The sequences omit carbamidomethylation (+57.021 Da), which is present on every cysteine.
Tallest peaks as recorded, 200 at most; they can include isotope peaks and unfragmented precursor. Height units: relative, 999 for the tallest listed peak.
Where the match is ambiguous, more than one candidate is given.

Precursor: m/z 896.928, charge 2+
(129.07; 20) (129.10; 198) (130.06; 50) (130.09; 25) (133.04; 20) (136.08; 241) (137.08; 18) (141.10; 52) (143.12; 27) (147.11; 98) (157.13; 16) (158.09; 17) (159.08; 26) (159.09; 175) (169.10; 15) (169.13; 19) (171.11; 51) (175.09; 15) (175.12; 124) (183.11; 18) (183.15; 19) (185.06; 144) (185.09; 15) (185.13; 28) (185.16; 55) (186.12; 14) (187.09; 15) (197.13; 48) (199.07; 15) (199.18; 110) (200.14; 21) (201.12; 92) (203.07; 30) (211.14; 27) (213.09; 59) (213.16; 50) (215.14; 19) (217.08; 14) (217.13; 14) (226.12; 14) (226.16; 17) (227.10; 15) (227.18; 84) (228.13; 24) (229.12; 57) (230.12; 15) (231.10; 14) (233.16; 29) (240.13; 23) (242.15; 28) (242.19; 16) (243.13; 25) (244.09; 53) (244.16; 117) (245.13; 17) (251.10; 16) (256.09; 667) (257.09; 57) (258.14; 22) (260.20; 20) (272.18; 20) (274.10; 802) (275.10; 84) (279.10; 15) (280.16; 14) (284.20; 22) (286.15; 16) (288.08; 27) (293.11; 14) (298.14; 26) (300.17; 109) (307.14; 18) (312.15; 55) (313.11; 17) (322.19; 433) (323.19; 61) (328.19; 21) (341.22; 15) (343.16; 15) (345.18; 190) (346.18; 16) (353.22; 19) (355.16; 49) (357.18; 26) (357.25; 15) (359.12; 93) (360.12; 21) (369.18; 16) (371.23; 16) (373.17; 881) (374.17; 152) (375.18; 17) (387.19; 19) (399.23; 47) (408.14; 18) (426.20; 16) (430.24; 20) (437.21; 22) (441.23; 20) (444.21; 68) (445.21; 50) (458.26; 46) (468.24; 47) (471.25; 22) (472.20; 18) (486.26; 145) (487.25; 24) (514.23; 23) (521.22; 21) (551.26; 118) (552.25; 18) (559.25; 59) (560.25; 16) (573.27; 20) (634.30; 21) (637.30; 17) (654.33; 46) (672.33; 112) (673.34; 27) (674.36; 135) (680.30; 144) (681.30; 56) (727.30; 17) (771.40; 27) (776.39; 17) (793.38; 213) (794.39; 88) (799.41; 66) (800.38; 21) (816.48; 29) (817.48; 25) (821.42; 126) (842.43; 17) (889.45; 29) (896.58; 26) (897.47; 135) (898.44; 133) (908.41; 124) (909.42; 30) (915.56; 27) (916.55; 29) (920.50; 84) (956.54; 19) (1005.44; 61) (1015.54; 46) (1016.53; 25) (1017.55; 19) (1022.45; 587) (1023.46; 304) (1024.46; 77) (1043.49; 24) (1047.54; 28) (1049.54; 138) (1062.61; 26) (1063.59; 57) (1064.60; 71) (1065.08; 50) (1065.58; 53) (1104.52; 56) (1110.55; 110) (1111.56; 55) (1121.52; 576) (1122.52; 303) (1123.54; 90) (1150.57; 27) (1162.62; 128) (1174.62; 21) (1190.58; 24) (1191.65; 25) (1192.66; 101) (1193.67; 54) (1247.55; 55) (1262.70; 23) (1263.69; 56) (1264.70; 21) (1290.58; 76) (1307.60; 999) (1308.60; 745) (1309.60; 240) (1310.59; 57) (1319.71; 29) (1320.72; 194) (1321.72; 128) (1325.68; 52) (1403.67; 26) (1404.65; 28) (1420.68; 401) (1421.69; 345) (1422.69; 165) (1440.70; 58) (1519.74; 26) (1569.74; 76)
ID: DSAVIWVNDIENDFR 0.99
Modifications: none
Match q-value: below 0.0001
Measured neutral mass: 1791.841 Da
Fragment ions: 1307.60 [y10], 373.17 [b4], 274.10 [b3], 1308.60 [y10 M+1], 256.09 [b3-H2O], 1022.45 [y8], 1121.52 [y9], 322.19 [y2], 1420.68 [y11], 1421.69 [y11 M+1], 1023.46 [y8 M+1], 1122.52 [y9 M+1], 1309.60 [y10 M+2], 793.38 [y6], 345.18 [a4], 159.09 [immonium W], 1422.69 [y11 M+2], 374.17 [b4 M+1], 486.26 [b5], 185.06 [b2-H2O], 680.30 [y5], 908.41 [y7], 175.12 [y1], 551.26 [y4], 672.33 [b6], 300.17 [int IW], 359.12 [int END], 201.12 [int DI-CO], 794.39 [y6 M+1], 275.10 [b3 M+1], 1024.46 [y8 M+2], 1290.58 [y10-NH3], 323.19 [y2 M+1], 1310.59 [y10 M+3], 257.09 [b3-H2O M+1], 229.12 [int DI], 681.30 [y5 M+1], 185.16 [int VI-CO], 244.09 [int EN], 171.11 [int AV], 213.16 [int VI], 355.16 [b4-H2O], 468.24 [b5-H2O], 458.26 [a5], 654.33 [b6-H2O], 203.07 [b2], 909.42 [y7 M+1], 143.12 [int AV-CO], 771.40 [b7], 673.34 [b6 M+1], 159.08 [int SA], 357.18 [int IEN], 1403.67 [y11-NH3], 243.13 [int IE], 240.13 [int SAV-H2O], 284.20 [int AVI], 437.21 [y3], 258.14 [int SAV], 360.12 [int END M+1], 272.18 [int IW-CO], 215.14 [int IE-CO], 552.25 [y4 M+1], 472.20 [int NDIE], 375.18 [b4 M+2], 158.09 [y1-NH3], 286.15 [int WV], 346.18 [a4 M+1], 371.23 [int SAVI]

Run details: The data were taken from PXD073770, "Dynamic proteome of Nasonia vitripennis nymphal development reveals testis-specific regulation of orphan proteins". Organism(s): Nasonia vitripennis. The enzyme used for digestion was trypsin. These spectra were measured on Q Exactive HF.